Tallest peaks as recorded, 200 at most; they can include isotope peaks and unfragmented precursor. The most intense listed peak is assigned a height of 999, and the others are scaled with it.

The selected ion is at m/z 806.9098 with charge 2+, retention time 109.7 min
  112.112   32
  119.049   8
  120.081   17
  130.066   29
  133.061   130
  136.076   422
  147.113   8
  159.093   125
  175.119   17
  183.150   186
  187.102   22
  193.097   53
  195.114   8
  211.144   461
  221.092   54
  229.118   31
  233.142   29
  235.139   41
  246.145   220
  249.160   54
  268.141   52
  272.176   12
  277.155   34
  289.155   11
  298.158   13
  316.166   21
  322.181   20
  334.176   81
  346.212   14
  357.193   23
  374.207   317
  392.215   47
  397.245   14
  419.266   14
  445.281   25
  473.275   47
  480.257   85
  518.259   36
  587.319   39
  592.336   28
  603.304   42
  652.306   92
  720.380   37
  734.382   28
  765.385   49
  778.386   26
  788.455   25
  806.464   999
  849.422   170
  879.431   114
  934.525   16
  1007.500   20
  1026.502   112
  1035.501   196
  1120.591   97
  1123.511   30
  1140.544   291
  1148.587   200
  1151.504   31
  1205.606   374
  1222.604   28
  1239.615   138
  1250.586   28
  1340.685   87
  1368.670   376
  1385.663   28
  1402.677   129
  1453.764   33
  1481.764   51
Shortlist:
1. (+26.02)-LAYVNFNLGDGTFR (85%)
Theoretical neutral mass: 1611.8045 Da; Share of listed intensity explained: 41%; Bond coverage: 9 of 13; Order taken from the database: L1-A2, G9-D10, G11-F13
Fragment ions: {"112.11": "a1", "120.08": "immonium F", "136.08": "immonium Y", "175.12": "y1", "183.15": "a2", "211.14": "b2", "334.18": "internal-AYV", "346.21": "a3", "374.21": "b3", "445.28": "a4", "473.28": "b4", "480.26": "y4", "587.32": "b5", "652.31": "y6", "734.38": "b6", "765.39": "y7", "879.43": "y8", "1026.50": "y9", "1123.51": "y10-NH3", "1140.54": "y10", "1239.62": "y11", "1402.68": "y12"}

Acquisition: Digestion: trypsin. Note that the instrument was LTQ Orbitrap Elite.